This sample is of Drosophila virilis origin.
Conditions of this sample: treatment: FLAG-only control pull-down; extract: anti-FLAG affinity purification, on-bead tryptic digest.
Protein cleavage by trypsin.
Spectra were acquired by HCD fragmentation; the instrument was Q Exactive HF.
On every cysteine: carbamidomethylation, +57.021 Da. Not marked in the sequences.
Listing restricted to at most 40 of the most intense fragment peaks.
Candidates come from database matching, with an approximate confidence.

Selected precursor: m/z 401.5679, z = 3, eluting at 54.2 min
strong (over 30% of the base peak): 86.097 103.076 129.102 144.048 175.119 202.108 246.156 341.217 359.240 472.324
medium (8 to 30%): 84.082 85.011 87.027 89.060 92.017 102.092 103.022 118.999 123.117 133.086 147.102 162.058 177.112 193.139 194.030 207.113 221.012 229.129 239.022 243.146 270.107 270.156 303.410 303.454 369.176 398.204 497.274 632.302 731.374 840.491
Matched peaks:
y1 +R 175.119
y2 +A 246.156
y3 +L 359.240
y4 +I 472.324
y8 840.491
b6 632.302
b7 +V 731.374
y2-NH3 229.129
a2 207.113
internal PGD 270.107
internal PGDV 369.176
internal KPGD 398.204
imm. K-NH3 84.082
imm. L/I 86.097
Candidate peptides:
1) SFKPGDVILAR - secure, 99%
Share of listed intensity explained: 43%; Neutral mass: 1201.682 Da; Order taken from the database: S1-K3, P4-D6